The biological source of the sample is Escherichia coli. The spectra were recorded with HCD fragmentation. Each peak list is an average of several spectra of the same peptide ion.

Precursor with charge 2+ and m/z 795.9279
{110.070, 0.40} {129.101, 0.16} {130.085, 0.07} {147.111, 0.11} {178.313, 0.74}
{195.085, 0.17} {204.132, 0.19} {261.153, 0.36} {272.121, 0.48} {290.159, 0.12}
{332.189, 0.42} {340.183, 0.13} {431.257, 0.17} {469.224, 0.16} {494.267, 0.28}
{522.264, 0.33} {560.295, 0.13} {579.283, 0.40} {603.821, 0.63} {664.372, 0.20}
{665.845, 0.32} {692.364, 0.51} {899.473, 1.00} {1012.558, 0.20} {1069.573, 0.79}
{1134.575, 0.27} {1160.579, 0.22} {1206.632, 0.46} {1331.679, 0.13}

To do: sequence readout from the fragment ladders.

For precursor m/z 795.9279 and charge 2+: neutral mass 1589.841 Da.

y series, read from the C-terminus, starting from water plus a proton (19.018):
y1 147.111: +128.093 = K
y2 204.132: +57.021 = G
y3 261.153: +57.021 = G
y4 332.189: +71.036 = A
y5 431.257: +99.068 = V
y6 560.295: +129.038 = E
y ion 899.473: +339.178 = a gap that this step does not resolve
y ion 1012.558: +113.085 = L/I
y ion 1069.573: +57.015 = G
y ion 1206.632: +137.059 = H
Gap from the last y ion to MH+: 384.22 = a gap that this step does not resolve

b series (read from the N-terminus; start 1.007, a proton):
b ion 272.121: +271.114 = perhaps D + R (order unknown)
b ion 522.264: +250.143 = perhaps H + L/I (order unknown)
b ion 579.283: +57.019 = G
b ion 692.364: +113.081 = L/I
b ion 1160.579: +468.215 = a gap that this step does not resolve

The complement of y 1206.632 lies 113.10 from b 272.121: L/I

Putting the steps together: [271.114]LHGL[339.178]EVAGGK. This is not a full sequence. Any L could be I.

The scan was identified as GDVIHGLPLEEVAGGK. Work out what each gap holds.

271.114: GDV, 271.117 by calculation
339.178: PLE, 339.179 by calculation
The whole peptide comes to 1589.841 Da, against 1589.841 measured.

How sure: near certain
Ions assigned: 147.111 y1; 204.132 y2; 261.153 y3; 332.189 y4; 431.257 y5; 560.295 y6; 899.473 y9; 1012.558 y10; 1069.573 y11; 1206.632 y12; 603.821 y12^2; 272.121 b3; 522.264 b5; 579.283 b6; 692.364 b7; 1160.579 b11; 665.845 b13^2; 129.101 y1-H2O; 130.085 y1-NH3; 494.267 a5; 664.372 a7; 195.085 int(HG); 340.183 int(PLE); 469.224 int(PLEE); 110.070 immonium H